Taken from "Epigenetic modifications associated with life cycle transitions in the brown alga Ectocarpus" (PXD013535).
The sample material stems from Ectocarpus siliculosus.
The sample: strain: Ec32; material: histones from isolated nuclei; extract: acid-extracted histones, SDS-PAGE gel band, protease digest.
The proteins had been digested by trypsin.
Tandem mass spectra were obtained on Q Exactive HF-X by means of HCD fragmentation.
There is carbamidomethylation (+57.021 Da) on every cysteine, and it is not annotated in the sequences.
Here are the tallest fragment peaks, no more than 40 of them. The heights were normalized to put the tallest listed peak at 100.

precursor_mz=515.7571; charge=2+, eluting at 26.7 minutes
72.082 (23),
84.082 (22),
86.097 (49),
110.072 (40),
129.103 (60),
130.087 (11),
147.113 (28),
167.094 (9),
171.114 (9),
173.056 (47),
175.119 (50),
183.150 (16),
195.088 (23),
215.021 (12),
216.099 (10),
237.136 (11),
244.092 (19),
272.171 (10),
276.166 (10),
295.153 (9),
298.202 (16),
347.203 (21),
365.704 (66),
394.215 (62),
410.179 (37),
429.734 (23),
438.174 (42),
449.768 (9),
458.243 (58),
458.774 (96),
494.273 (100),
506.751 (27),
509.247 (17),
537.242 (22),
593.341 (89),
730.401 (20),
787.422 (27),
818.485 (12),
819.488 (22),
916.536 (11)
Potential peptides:
  DGAGHVFATR (99%)
Modified residues: none
Monoisotopic mass: 1029.4992 Da
Precursor mass error: +0.4 ppm
Explained intensity: 68%
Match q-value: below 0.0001
Protein: 40S ribosomal protein S4 (Esi_0162_0045, D7FLZ5)
Taxon: Ectocarpus siliculosus
Residues the ladder does not order: none
Assigned peaks:
  72.082 imm V
  110.072 imm H
  167.094 internal GH-CO
  173.056 b2
  175.119 y1
  195.088 internal GH
  216.099 a3
  237.136 internal HV
  244.092 b3
  276.166 y2
  347.203 y3
  365.704 y6(2+)
  394.215 y7(2+)
  410.179 a5
  429.734 y8(2+)
  438.174 b5
  458.243 y9(2+)
  494.273 y4
  506.751 prec-H2O(2+)
  509.247 a6
  537.242 b6
  593.341 y5
  730.401 y6
  787.422 y7